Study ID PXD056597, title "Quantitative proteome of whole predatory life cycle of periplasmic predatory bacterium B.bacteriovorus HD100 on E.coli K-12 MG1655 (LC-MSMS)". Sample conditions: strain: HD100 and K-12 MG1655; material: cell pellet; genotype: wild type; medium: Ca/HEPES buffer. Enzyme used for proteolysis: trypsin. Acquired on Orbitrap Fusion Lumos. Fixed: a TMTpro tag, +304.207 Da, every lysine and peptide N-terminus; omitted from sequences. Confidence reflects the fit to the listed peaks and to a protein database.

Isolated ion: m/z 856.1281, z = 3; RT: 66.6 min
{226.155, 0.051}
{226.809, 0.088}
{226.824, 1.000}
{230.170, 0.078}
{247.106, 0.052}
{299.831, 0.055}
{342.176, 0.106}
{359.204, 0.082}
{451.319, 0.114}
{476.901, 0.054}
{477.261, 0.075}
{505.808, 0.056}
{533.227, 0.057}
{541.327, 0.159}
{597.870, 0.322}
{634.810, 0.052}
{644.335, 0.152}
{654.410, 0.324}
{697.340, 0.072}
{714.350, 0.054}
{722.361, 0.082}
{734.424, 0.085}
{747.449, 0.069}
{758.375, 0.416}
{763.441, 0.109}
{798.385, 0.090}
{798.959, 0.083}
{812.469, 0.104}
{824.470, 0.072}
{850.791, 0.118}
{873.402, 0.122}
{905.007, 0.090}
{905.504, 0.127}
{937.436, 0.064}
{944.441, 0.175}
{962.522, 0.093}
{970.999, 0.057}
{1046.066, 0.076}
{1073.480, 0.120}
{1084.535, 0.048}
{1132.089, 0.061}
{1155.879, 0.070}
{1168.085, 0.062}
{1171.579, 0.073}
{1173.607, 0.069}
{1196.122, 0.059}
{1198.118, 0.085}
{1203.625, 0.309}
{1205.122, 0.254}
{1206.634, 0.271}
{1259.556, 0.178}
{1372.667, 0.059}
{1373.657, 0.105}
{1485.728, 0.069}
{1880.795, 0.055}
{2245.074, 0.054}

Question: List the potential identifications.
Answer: GDKTALLWEADNPSTPSR - firm

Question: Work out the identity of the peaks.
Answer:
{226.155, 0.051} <unassigned>
{226.809, 0.088} <unassigned>
{226.824, 1.000} <unassigned>
{230.170, 0.078} <unassigned>
{247.106, 0.052} <unassigned>
{299.831, 0.055} <unassigned>
{342.176, 0.106} <y3-NH3>
{359.204, 0.082} <y3>
{451.319, 0.114} <unassigned>
{476.901, 0.054} <unassigned>
{477.261, 0.075} <b2>
{505.808, 0.056} <b4++>
{533.227, 0.057} <unassigned>
{541.327, 0.159} <b5++>
{597.870, 0.322} <b6++>
{634.810, 0.052} <unassigned>
{644.335, 0.152} <y6>
{654.410, 0.324} <b7++>
{697.340, 0.072} <unassigned>
{714.350, 0.054} <unassigned>
{722.361, 0.082} <unassigned>
{734.424, 0.085} <unassigned>
{747.449, 0.069} <b8++>
{758.375, 0.416} <y7>
{763.441, 0.109} <unassigned>
{798.385, 0.090} <unassigned>
{798.959, 0.083} <unassigned>
{812.469, 0.104} <unassigned>
{824.470, 0.072} <unassigned>
{850.791, 0.118} <unassigned>
{873.402, 0.122} <y8>
{905.007, 0.090} <b11++>
{905.504, 0.127} <b11++ 13C>
{937.436, 0.064} <unassigned>
{944.441, 0.175} <y9>
{962.522, 0.093} <unassigned>
{970.999, 0.057} <unassigned>
{1046.066, 0.076} <unassigned>
{1073.480, 0.120} <y10>
{1084.535, 0.048} <unassigned>
{1132.089, 0.061} <unassigned>
{1155.879, 0.070} <unassigned>
{1168.085, 0.062} <unassigned>
{1171.579, 0.073} <unassigned>
{1173.607, 0.069} <unassigned>
{1196.122, 0.059} <unassigned>
{1198.118, 0.085} <unassigned>
{1203.625, 0.309} <unassigned>
{1205.122, 0.254} <unassigned>
{1206.634, 0.271} <unassigned>
{1259.556, 0.178} <y11>
{1372.667, 0.059} <unassigned>
{1373.657, 0.105} <unassigned>
{1485.728, 0.069} <y13>
{1880.795, 0.055} <unassigned>
{2245.074, 0.054} <unassigned>

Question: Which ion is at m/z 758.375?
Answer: Ion y7 is the peak at m/z 758.375: the last 7 residues (NPSTPSR), charge 1+.

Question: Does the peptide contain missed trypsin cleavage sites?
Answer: n = 1; after K3.